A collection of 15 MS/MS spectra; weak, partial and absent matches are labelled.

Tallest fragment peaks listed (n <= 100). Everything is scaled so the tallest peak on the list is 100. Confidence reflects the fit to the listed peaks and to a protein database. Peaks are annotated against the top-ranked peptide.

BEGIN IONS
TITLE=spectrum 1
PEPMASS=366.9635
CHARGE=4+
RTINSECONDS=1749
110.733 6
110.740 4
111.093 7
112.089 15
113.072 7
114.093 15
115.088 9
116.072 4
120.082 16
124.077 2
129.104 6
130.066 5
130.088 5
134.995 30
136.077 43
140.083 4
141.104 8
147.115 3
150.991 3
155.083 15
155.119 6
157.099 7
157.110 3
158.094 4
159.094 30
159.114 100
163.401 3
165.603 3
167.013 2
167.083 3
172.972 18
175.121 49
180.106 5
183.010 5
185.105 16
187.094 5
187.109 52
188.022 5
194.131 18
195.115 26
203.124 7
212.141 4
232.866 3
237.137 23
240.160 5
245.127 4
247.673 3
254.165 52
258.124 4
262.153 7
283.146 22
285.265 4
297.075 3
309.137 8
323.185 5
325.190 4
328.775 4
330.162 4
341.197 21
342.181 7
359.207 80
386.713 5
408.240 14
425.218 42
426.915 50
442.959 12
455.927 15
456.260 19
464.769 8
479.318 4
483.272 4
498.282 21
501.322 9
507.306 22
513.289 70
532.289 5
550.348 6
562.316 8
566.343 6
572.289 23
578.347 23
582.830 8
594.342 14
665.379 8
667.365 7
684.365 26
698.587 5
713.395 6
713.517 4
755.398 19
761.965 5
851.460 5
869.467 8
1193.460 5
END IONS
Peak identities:
175.121 y1
262.153 y2
359.207 y3
180.106 y3^2
386.713 y6^2
464.769 y8^2
513.289 y9^2
426.915 y11^3
455.927 y12^3
187.109 b2
594.342 b6
157.110 y1-H2O
158.094 y1-NH3
245.127 y2-NH3
341.197 y3-H2O
342.181 y3-NH3
498.282 y4-NH3
684.365 y5-NH3
755.398 y6-NH3
582.830 y10-NH3^2
159.114 a2
566.343 a6
129.104 int. GV-CO
155.083 int. PG
157.099 int. GV
254.165 int. PR
258.124 int. AW
325.190 int. PGVA
408.240 int. PRPG
507.306 int. PRPGV
578.347 int. PRPGVA
112.089 R-NH3 immonium
159.094 W immonium
456.260 y12^3 13C
Match: VSPRPGVAWRPSR, 99%

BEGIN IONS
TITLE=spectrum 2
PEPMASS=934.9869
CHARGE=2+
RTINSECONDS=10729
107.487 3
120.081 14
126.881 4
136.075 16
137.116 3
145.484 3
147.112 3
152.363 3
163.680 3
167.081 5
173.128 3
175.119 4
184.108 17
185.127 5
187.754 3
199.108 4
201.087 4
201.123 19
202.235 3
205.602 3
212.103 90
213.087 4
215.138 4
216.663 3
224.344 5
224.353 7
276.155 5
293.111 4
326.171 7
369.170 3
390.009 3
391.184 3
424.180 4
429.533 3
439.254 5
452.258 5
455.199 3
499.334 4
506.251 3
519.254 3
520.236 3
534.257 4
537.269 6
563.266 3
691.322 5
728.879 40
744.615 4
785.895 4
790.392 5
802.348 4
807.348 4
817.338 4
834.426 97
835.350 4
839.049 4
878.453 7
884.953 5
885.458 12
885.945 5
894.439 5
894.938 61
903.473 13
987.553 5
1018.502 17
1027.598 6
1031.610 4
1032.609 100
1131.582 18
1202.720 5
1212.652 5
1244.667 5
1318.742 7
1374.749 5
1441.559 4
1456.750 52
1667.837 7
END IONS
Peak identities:
147.112 y1
276.155 y2
391.184 y3
563.266 y5
691.322 y6
790.392 y7
903.473 y8
1018.502 y9
1131.582 y10
1244.667 y11
1456.750 y13
728.879 y13^2
785.895 y14^2
1667.837 y15
834.426 y15^2
884.953 y16^2
201.123 b2
885.458 y8-H2O
173.128 a2
326.171 int. PDL
424.180 int. PNPD
439.254 int. PDLL
537.269 int. PNPDL
Match: VTPNPDLLDLVQTADEK selected as M+1, 90%

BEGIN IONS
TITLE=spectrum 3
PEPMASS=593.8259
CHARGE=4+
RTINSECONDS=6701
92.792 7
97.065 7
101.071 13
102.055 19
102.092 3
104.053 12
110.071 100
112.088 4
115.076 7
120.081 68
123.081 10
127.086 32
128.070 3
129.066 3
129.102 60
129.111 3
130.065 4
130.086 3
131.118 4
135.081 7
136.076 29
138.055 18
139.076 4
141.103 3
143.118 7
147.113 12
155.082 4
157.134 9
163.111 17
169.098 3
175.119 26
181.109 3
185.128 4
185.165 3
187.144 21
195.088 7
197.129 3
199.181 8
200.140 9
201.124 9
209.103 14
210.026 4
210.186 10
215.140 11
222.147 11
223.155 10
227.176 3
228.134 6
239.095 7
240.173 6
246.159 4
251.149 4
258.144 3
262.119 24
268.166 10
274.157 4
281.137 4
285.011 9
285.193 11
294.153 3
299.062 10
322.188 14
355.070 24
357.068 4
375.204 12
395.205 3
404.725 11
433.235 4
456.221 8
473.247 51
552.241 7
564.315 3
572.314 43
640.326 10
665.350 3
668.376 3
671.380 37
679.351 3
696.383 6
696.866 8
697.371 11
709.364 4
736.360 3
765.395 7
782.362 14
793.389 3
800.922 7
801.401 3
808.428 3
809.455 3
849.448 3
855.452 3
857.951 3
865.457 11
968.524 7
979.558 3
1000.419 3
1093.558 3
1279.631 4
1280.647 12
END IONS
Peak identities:
175.119 y1
473.247 y4
572.314 y5
671.380 y6
404.725 y7^2
865.457 y8
433.235 y8^2
1093.558 y10
1279.631 y12
640.326 y12^2
696.866 y13^2
765.395 y14^2
800.922 y15^2
285.193 b2
456.221 y4-NH3
268.166 b2-NH3
129.102 a1
157.134 int. LA-CO
181.109 int. AH-CO
185.128 int. LA
195.088 int. GH
197.129 int. VP
199.181 int. LL-CO
200.140 int. NL-CO
209.103 int. AH
223.155 int. HL-CO
227.176 int. LL
228.134 int. NL
251.149 int. HL
262.119 int. FN
294.153 int. GHV
322.188 int. LAH
375.204 int. FNL
110.071 H immonium
112.088 R-NH3 immonium
120.081 F immonium
697.371 y13^2 13C
Match: [+43.0058]-LKFNLLAHLADDLGHVVPNSR, 99%

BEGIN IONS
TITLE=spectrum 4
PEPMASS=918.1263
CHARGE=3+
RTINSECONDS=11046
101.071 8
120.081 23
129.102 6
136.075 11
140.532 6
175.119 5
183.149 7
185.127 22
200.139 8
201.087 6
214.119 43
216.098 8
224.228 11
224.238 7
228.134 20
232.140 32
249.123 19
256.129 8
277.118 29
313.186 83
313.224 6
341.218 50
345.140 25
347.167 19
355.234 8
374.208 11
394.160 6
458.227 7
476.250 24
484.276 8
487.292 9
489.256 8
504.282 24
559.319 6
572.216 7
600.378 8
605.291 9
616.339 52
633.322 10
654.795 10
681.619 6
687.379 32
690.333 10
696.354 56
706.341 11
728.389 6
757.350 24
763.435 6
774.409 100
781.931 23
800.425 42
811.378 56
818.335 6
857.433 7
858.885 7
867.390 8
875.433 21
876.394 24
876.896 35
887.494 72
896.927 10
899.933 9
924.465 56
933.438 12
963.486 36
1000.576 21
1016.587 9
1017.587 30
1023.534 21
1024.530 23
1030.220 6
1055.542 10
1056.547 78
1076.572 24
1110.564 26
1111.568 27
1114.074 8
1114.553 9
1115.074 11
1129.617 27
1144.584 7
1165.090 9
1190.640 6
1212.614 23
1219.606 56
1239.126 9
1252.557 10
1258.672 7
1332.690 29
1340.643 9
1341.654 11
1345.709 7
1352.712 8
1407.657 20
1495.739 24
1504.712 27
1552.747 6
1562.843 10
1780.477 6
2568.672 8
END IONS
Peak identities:
175.119 y1
232.140 y2
347.167 y3
559.319 y5
616.339 y6
687.379 y7
774.409 y8
887.494 y9
1000.576 y10
1129.617 y11
1114.074 y22^2
277.118 b2
654.795 b12^2
1407.657 b13
876.394 b16^2
867.390 b16-H2O^2
249.123 a2
216.098 int. SAG
256.129 int. TPG
341.218 int. AGLV
345.140 int. SQE
458.227 int. SQEL
484.276 int. QELI
101.071 Q immonium
120.081 F immonium
876.896 b16^2 13C
Match: FEFTPGRDTAEGVSQELISAGLVDGR selected as M+1, 80%; alternatively FEFTPGRDTAEGVSQ[+0.9840]ELISAGLVDGR, 10%

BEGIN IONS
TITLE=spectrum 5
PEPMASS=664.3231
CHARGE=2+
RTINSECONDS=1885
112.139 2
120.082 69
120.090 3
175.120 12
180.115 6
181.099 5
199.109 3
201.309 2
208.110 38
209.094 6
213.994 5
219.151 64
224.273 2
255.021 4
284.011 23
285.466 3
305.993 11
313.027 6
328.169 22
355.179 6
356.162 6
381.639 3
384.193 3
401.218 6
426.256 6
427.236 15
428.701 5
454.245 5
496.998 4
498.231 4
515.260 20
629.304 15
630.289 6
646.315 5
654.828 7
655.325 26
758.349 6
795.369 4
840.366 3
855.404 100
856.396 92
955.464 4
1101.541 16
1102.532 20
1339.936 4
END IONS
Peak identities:
175.120 y1
401.218 y3
515.260 y4
630.289 y5
856.396 y7
428.701 y7^2
955.464 y8
1102.532 y9
384.193 y3-NH3
498.231 y4-NH3
208.110 b2-H2O
209.094 b2-NH3
355.179 b3-H2O
356.162 b3-NH3
454.245 b4-H2O
795.369 b7-H2O
655.325 precursor-H2O^2
120.082 F immonium
Match: QPFVPEN[+0.9840]NPER, 99%

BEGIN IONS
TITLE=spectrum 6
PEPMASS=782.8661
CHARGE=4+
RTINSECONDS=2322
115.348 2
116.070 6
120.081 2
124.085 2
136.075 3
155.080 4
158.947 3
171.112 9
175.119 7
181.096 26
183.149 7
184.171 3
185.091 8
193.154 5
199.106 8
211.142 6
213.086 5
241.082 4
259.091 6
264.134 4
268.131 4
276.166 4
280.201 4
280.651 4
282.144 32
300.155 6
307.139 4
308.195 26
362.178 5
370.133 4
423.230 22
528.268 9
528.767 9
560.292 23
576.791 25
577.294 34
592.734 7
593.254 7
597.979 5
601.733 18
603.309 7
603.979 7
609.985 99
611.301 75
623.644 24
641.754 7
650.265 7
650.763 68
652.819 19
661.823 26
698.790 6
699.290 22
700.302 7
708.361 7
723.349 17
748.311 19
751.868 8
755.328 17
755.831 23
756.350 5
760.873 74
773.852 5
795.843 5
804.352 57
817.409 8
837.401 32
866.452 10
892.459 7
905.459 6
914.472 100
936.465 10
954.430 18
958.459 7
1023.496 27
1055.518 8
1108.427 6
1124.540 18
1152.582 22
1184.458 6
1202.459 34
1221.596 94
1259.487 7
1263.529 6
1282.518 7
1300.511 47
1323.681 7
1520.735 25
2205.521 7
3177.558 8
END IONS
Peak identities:
175.119 y1
276.166 y2
423.230 y3
560.292 y4
280.651 y4^2
723.349 y5
362.178 y5^2
837.401 y6
936.465 y7
1023.496 y8
1124.540 y9
1221.596 y10
611.301 y10^2
661.823 y11^2
1520.735 y13
760.873 y13^2
817.409 y14^2
914.472 y16^2
609.985 y16^3
748.311 b13^2
954.430 b17^2
652.819 y11-H2O^2
751.868 y13-H2O^2
905.459 y16-H2O^2
795.843 b14-H2O^2
171.112 int. PT-CO
181.096 int. PT-H2O
183.149 int. PL-CO
185.091 int. PD-CO
199.106 int. PT
211.142 int. PL
213.086 int. PD
241.082 int. EE-H2O
259.091 int. EE
282.144 int. PTT-H2O
300.155 int. PTT
308.195 int. PPL
120.081 F immonium
136.075 Y immonium
Match: [+42.0106]-GPDETKEEEEDPPLPTTPTSVNYHFTR, 99%

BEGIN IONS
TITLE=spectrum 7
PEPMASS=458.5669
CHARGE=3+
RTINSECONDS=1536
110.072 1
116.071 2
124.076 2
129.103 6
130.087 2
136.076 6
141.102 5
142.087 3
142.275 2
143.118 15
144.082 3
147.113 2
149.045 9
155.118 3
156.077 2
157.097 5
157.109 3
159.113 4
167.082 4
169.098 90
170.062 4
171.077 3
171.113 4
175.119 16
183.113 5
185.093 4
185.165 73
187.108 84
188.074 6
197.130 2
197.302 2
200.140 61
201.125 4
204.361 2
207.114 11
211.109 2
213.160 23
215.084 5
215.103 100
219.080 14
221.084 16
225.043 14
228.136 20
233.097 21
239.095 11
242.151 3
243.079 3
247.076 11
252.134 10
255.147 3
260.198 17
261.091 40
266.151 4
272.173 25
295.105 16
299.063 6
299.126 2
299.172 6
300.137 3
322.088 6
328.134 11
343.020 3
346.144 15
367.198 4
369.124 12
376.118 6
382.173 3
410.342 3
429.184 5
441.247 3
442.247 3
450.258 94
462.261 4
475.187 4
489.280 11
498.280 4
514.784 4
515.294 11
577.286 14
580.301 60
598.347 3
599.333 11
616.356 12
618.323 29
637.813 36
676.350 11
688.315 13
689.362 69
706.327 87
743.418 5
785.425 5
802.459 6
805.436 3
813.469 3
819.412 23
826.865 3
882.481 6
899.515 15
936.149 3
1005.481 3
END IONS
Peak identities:
175.119 y1
272.173 y2
616.356 y5
802.459 y7
899.515 y8
450.258 y8^2
514.784 y9^2
580.301 y10^2
637.813 y11^2
215.103 b2
346.144 b3
475.187 b4
157.109 y1-H2O
255.147 y2-NH3
498.280 y4-NH3
598.347 y5-H2O
599.333 y5-NH3
785.425 y7-NH3
882.481 y8-NH3
328.134 b3-H2O
187.108 a2
376.118 int. DMQ[+0.9840]
Match: VDMQ[+0.9840]PSVTSRPR, 99%

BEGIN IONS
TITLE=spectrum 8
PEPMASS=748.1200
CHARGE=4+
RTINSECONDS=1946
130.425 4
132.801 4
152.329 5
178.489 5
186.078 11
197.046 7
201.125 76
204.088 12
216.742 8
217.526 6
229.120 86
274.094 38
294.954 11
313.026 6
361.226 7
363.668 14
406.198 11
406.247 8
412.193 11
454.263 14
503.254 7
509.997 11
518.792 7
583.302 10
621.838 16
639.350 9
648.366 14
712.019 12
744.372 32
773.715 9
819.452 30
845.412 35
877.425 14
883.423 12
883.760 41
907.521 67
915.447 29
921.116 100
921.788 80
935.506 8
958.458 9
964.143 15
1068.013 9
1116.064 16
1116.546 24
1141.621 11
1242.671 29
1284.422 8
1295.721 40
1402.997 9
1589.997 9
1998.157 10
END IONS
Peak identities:
583.302 y5
907.521 y8
454.263 y8^2
1141.621 y10
1242.671 y11
621.838 y11^2
819.452 y15^2
712.019 y19^3
1116.064 y20^2
744.372 y20^3
883.423 y24^3
921.116 y25^3
964.143 y26^3
229.120 b2
201.125 a2
Match: VELDSQSPHDEDPQAVTYAPVKHSSPR, 90%

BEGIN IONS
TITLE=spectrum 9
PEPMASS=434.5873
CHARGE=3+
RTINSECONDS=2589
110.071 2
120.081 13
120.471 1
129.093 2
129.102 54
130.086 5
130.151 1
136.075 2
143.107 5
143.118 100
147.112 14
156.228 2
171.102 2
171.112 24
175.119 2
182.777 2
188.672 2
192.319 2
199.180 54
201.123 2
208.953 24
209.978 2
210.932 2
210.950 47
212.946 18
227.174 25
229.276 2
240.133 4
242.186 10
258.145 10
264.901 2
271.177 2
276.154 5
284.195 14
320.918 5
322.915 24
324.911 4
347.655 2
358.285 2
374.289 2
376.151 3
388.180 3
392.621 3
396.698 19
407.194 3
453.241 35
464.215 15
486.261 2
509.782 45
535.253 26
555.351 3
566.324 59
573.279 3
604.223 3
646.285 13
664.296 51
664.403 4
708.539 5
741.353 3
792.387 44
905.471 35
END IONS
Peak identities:
147.112 y1
276.154 y2
407.194 y3
464.215 y4
535.253 y5
664.296 y6
792.387 y7
396.698 y7^2
905.471 y8
453.241 y8^2
509.782 y9^2
566.324 y10^2
171.112 b2
284.195 b3
129.102 y1-H2O
130.086 y1-NH3
258.145 y2-H2O
646.285 y6-H2O
143.118 a2
199.180 int. LL-CO
227.174 int. LL
242.186 int. LK
Match: GLLLLKEAGMEK, 99%

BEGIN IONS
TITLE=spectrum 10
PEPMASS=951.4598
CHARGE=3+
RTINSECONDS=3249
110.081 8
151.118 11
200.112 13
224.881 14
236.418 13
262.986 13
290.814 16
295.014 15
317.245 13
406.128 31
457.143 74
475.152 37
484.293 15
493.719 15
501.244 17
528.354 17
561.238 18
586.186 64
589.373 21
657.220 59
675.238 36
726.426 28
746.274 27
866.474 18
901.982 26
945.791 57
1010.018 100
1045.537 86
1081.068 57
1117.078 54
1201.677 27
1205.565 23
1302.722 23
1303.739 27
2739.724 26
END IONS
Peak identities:
589.373 y5
726.426 y6
484.293 y8^2
1201.677 y10
1302.722 y11
866.474 y15^2
901.982 y16^2
1010.018 y18^2
1045.537 y19^2
1081.068 y20^2
475.152 b4-NH3
675.238 b6-NH3
746.274 b7-NH3
945.791 precursor-NH3^3
Match: QM[+15.9949]DTEAAASEASQDVTYAQLHSLTLR, 90%

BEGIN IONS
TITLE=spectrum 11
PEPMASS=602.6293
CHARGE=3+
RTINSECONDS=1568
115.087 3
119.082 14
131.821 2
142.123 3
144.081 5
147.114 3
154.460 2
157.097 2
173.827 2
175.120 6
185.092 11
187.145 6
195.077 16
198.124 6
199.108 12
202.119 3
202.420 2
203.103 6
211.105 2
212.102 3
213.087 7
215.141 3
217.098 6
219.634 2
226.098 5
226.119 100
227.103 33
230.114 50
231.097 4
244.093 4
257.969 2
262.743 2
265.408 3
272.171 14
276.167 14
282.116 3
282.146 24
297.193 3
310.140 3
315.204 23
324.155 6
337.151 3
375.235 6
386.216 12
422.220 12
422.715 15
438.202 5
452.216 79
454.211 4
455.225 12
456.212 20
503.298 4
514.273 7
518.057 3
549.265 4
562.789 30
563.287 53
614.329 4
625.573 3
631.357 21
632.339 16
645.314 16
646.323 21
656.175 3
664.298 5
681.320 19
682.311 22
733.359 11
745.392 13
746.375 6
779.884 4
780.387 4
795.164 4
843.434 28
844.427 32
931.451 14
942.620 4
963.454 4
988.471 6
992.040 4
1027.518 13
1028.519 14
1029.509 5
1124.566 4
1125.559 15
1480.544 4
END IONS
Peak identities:
175.120 y1
276.167 y2
375.235 y3
503.298 y4
631.357 y5
746.375 y6
843.434 y7
422.220 y7^2
1027.518 y9
1124.566 y10
562.789 y10^2
230.114 b2
456.212 b4
682.311 b6
963.454 b9
614.329 y5-NH3
779.884 y14-H2O^2
212.102 b2-H2O
213.087 b2-NH3
310.140 b3-NH3
438.202 b4-H2O
664.298 b6-H2O
202.119 a2
282.146 int. PPS
324.155 int. PQ[+0.9840]P
452.216 int. QPQ[+0.9840]P
780.387 y14-H2O^2 13C
1028.519 y9 13C
Match: TQPQ[+0.9840]PEPPSPDQQVTR, 95%

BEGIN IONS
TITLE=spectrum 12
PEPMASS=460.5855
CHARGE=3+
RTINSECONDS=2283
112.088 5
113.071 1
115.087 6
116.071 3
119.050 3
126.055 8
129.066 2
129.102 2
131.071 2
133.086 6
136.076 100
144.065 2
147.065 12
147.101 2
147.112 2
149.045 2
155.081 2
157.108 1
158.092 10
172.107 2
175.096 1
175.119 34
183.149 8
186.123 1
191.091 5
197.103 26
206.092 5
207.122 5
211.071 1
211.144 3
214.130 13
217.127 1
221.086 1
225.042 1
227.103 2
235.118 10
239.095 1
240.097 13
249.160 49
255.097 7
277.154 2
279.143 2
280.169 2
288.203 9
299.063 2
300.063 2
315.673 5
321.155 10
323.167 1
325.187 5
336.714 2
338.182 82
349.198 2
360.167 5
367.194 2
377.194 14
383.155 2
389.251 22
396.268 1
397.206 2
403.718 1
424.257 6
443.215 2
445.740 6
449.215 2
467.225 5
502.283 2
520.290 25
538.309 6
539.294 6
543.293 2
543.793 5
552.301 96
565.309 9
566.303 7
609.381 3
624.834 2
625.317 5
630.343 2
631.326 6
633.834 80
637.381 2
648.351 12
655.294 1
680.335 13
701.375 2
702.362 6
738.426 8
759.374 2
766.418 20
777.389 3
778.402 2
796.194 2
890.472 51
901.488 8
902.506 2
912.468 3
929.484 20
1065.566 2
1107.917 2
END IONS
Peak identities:
175.119 y1
338.182 y2
467.225 y3
680.335 y5
890.472 y7
445.740 y7^2
552.301 y9^2
633.834 y10^2
277.154 b2
157.108 y1-H2O
158.092 y1-NH3
321.155 y2-NH3
449.215 y3-H2O
543.793 y9-NH3^2
625.317 y10-NH3^2
249.160 a2
183.149 int. PI-CO
211.144 int. PI
214.130 int. GR
325.187 int. PIN
377.194 int. YGR
424.257 int. PINV
112.088 R-NH3 immonium
136.076 Y immonium
Match: LYGRPINVQ[+0.9840]YR, 85%; alternatively LYGRPIN[+0.9840]VQYR, 10%

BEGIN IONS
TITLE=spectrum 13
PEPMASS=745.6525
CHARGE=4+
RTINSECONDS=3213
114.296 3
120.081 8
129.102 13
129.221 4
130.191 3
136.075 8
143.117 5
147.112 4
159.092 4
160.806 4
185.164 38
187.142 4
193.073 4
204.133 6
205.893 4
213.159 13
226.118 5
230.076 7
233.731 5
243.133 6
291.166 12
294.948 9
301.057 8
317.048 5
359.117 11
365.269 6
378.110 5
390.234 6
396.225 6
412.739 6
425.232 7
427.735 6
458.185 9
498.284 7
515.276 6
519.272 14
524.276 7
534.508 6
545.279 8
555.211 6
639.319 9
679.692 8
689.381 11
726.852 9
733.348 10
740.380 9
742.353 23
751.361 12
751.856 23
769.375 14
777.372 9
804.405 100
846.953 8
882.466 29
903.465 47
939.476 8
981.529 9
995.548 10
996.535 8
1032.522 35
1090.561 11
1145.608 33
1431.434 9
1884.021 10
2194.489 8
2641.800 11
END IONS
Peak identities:
147.112 y1
204.133 y2
291.166 y3
390.234 y4
519.272 y5
689.381 y7
804.405 y8
903.465 y9
1032.522 y10
1145.608 y11
213.159 b2
981.529 b11
129.102 y1-H2O
185.164 a2
230.076 int. ND
243.133 int. LE
359.117 int. NDE
396.225 int. PGGLA
458.185 int. VNDE
Match: LVPGGLAQSTGLLAVNDEVLEVN[+0.9840]GIEVSGK, 90%

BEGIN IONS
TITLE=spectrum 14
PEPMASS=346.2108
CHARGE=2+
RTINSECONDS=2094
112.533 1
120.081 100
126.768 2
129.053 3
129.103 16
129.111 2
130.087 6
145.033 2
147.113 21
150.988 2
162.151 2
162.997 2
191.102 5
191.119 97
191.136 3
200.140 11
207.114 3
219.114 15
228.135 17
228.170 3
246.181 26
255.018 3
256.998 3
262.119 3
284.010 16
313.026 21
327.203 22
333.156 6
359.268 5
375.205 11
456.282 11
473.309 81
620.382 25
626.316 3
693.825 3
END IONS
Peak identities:
147.113 y1
246.181 y2
359.268 y3
473.309 y4
620.382 y5
219.114 b2
333.156 b3
129.103 y1-H2O
130.087 y1-NH3
228.170 y2-H2O
456.282 y4-NH3
191.119 a2
200.140 int. NL-CO
228.135 int. NL
262.119 int. FN
327.203 int. NLV
375.205 int. FNL
120.081 F immonium
Match: AFNLVK, 95%

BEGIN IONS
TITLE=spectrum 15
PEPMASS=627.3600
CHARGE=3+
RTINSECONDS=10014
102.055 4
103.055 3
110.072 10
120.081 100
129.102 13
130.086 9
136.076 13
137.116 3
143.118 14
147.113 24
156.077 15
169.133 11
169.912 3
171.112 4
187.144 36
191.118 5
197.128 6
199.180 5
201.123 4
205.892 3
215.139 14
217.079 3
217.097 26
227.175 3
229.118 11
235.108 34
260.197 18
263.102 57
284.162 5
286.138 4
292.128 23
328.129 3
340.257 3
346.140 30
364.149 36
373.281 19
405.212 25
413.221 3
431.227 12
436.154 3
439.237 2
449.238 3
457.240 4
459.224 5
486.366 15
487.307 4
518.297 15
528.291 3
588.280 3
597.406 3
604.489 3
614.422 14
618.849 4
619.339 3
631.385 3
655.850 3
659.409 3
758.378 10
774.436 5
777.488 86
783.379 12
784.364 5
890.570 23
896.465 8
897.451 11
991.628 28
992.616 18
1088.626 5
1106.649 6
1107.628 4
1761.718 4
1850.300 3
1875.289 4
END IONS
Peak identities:
147.113 y1
260.197 y2
373.281 y3
187.144 y3^2
486.366 y4
614.422 y5
777.488 y6
890.570 y7
991.628 y8
1106.649 y9
774.436 b6
129.102 y1-H2O
130.086 y1-NH3
597.406 y5-NH3
487.307 y8-H2O^2
1088.626 y9-H2O
618.849 y10-NH3^2
197.128 int. TI-H2O
199.180 int. IL-CO
215.139 int. TI
227.175 int. IL
235.108 int. FD-CO
263.102 int. FD
292.128 int. YQ
346.140 int. FDT-H2O
364.149 int. FDT
405.212 int. IYQ
518.297 int. IYQI
120.081 F immonium
136.076 Y immonium
Match: [+42.0106]-RVNSKFDTIYQILLK, 95%

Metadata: Organism of origin: Homo sapiens. Cleavage enzyme: trypsin. Fragmentation: HCD.